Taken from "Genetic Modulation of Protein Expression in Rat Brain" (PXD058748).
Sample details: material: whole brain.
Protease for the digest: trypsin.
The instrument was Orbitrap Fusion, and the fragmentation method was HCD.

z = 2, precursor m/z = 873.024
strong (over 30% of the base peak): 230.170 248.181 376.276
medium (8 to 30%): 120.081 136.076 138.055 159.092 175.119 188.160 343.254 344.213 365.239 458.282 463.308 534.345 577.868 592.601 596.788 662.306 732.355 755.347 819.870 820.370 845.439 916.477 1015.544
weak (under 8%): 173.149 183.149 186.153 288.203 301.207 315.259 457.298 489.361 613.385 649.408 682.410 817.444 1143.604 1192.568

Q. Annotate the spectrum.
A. [(376.276, "y1 +K(+229.16)"), (489.361, "y2 +L"), (343.254, "b1 +(+229.16)-L"), (458.282, "b2 +D"), (732.355, "b4 +C(+57.02)N"), (845.439, "b5 +L"), (916.477, "b6 +A"), (1015.544, "b7 +V"), (1143.604, "b8 +Q"), (315.259, "a1"), (817.444, "a5"), (230.170, "cleaved tag")]

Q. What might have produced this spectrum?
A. (+229.16)-LDC(+57.02)NLAVQLLK(+229.16) (99%)

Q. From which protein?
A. Tight junction associated protein 1 (Tjap1, A0A8I6GDP5), residues 170 to 180.